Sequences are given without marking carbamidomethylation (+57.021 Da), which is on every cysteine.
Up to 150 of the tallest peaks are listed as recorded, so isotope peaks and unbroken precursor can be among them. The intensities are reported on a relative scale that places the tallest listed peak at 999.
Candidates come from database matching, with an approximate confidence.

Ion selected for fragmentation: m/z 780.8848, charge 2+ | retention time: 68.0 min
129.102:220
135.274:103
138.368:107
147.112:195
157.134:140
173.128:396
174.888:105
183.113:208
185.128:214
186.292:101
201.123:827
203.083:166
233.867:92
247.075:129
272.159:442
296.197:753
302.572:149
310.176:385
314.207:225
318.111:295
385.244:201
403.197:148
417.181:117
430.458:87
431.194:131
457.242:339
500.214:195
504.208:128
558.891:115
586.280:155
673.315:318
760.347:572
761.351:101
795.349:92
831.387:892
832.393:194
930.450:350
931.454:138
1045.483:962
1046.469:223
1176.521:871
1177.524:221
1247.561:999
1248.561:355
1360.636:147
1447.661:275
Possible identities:
#1 ISIAMDVASSEFYK, confident
Chemical formula: C70H109N15O23S | Calculated monoisotopic mass: 1559.7541 Da | Bond coverage: 13 of 13 | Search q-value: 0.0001 | Neutral mass: 1559.755 Da
Peak identities:
129.10	y1-H2O
147.11	y1
157.13	internal-IA-CO
173.13	a2
183.11	b2-H2O
185.13	internal-IA
201.12	b2
203.08	internal-AM
247.08	internal-MD
272.16	internal-SIA
296.20	b3-H2O
310.18	y2
314.21	b3
318.11	internal-AMD
385.24	b4
403.20	internal-SIAM
417.18	internal-AMDV
431.19	internal-IAMD
457.24	y3
586.28	y4
673.32	y5
760.35	y6
761.35	y6 M+1
831.39	y7
832.39	y7 M+1
930.45	y8
931.45	y8 M+1
1045.48	y9
1176.52	y10
1177.52	y10 M+1
1247.56	y11
1248.56	y11 M+1
1360.64	y12
1447.66	y13

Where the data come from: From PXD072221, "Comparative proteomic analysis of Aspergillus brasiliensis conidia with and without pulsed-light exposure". Source species: Aspergillus brasiliensis CBS 101740. Recorded for this sample: strain: CBS 101740; material: conidia; treatment: pulsed light; dose: 1.24 J/cm2. Digestion protease: trypsin. Run on Q Exactive HF.